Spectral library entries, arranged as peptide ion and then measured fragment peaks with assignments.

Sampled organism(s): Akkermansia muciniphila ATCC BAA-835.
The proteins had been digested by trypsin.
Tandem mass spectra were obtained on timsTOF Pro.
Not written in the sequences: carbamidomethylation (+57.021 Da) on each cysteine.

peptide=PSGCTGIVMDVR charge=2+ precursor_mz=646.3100
#1 274.188/8 (y2)
#2 294.182/2
#3 311.138/2
#4 312.191/1
#5 316.119/2
#6 382.218/1
#7 392.091/2
#8 402.142/6 (b4)
#9 404.158/1
#10 427.219/2
#11 461.225/1
#12 471.252/2
#13 474.233/1
#14 484.177/2
#15 490.181/2
#16 503.186/2 (b5)
#17 520.254/6 (y4)
#18 523.249/1
#19 532.828/1
#20 551.321/1
#21 559.217/2
#22 562.795/1
#23 581.797/2
#24 595.758/1
#25 614.825/1
#26 619.318/7 (y5)
#27 620.297/1
#28 624.250/4
#29 629.778/1
#30 631.371/4
#31 637.319/5
#32 637.763/3
#33 638.290/1
#34 650.326/2
#35 673.300/4 (b7)
#36 678.196/1
#37 700.400/1
#38 722.341/4
#39 732.399/2 (y6)
#40 738.356/1
#41 790.419/2
#42 801.442/4
#43 807.321/1
#44 835.428/3
#45 844.432/4
#46 846.474/5
#47 846.493/2
#48 864.417/1
#49 865.428/3
#50 890.465/7 (y8)
#51 916.466/3
#52 946.442/1
#53 959.509/2
#54 975.494/2
#55 980.465/7
#56 1018.422/4 (b10)
#57 1093.548/1
#58 1095.555/2
#59 1194.551/1 (y11)
#60 1227.662/8
#61 1230.454/4
#62 1273.622/15
#63 1291.522/8
#64 1291.613/100
Estimated confidence: 0.99

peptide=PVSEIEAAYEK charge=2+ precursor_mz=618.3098
#1 258.147/2 (y2-H2O)
#2 276.157/1 (y2)
#3 284.160/2 (b3)
#4 358.204/2
#5 395.192/2 (b4-H2O)
#6 413.202/6 (b4)
#7 439.216/3 (y3)
#8 459.205/1 (internal SEIE)
#9 498.292/1 (a5)
#10 510.253/4 (y4)
#11 526.181/1
#12 526.285/4 (b5)
#13 530.242/2
#14 581.292/6 (y5)
#15 583.271/1
#16 601.279/2
#17 655.326/3 (b6)
#18 676.344/1
#19 710.334/9 (y6)
#20 726.368/1 (b7)
#21 769.412/1
#22 777.385/1
#23 778.377/1
#24 797.402/4 (b8)
#25 823.416/8 (y7)
#26 848.418/1
#27 860.418/2
#28 934.442/1 (y8-H2O)
#29 952.458/5 (y8)
#30 973.498/2
#31 1006.500/1
#32 1039.491/22 (y9)
#33 1121.538/2 (y10-NH3)
#34 1138.563/3 (y10)
#35 1148.553/1
#36 1217.602/7
#37 1235.612/100 (precursor)
#38 1236.417/3
Estimated confidence: 0.99

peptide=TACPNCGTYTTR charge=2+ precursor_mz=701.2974
#1 226.117/5
#2 242.107/8
#3 374.173/3
#4 382.174/4
#5 467.183/3
#6 474.223/3
#7 481.148/4
#8 512.184/4
#9 526.722/3 (y9-NH3(2+))
#10 529.212/3
#11 535.695/5
#12 540.275/7 (y4)
#13 543.710/4
#14 551.217/3
#15 555.236/3
#16 573.266/4
#17 600.226/4
#18 607.242/9
#19 611.272/3
#20 616.242/4
#21 625.762/4
#22 628.801/4
#23 641.324/3 (y5)
#24 648.753/3
#25 662.061/5
#26 662.269/5
#27 666.550/5
#28 672.223/6
#29 676.068/5
#30 678.262/3
#31 683.286/3
#32 683.765/4
#33 683.844/3
#34 687.477/4
#35 692.785/14 (precursor-NH3(2+))
#36 692.822/4
#37 693.330/5
#38 694.305/5
#39 698.349/10 (y6)
#40 699.326/5
#41 703.309/4
#42 728.348/4
#43 732.350/3
#44 747.346/3
#45 769.341/3
#46 805.317/3
#47 808.391/3
#48 809.408/3
#49 851.642/11
#50 858.375/6 (y7)
#51 867.429/4
#52 960.327/3
#53 965.344/3
#54 986.417/3
#55 1069.468/43 (y9)
#56 1079.470/5
#57 1172.413/3
#58 1210.475/14
#59 1229.500/44 (y10)
#60 1238.456/4
#61 1338.524/8
#62 1371.519/26
#63 1401.568/100
#64 1402.677/80
Estimated confidence: 0.99